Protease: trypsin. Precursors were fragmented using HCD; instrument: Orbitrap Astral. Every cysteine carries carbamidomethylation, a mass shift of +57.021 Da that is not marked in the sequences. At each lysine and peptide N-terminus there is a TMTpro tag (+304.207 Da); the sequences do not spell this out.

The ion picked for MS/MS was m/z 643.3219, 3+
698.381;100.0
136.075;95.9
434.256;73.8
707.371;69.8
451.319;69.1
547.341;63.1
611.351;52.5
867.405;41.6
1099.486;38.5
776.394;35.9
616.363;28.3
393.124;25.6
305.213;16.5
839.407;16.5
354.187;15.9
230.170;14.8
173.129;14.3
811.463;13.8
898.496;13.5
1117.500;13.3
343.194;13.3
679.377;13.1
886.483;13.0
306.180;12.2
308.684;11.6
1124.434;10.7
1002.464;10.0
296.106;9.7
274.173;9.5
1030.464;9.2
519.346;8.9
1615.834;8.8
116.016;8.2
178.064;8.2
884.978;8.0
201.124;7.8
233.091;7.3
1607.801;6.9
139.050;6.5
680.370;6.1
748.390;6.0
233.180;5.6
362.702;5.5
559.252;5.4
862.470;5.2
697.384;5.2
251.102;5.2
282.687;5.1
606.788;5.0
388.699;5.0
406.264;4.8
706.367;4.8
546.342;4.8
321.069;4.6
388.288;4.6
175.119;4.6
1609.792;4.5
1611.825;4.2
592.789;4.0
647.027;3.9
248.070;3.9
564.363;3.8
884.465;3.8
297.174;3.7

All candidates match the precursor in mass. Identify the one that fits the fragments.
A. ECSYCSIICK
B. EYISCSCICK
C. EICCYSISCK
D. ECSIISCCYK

Answer: C
Matched fragment ions of the b and y series: 4 for A, 5 for B, 12 for C and 2 for D.

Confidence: 99%
Fragment matches:
* 136.075 = Y immonium
* 173.129 = internal SI-CO
* 201.124 = internal SI
* 233.091 = internal YS-H2O
* 248.070 = internal SC
* 251.102 = internal YS
* 305.213 = intact tag
* 306.180 = y2(2+)
* 321.069 = internal CC
* 406.264 = a1
* 434.256 = b1
* 451.319 = y1
* 519.346 = a2
* 547.341 = b2
* 611.351 = y2
* 679.377 = a3
* 680.370 = y3-H2O
* 698.381 = y3
* 707.371 = b3
* 811.463 = y4
* 839.407 = a4
* 867.405 = b4
* 898.496 = y5
* 1002.464 = a5
* 1030.464 = b5
* 1099.486 = b6-H2O
* 1117.500 = b6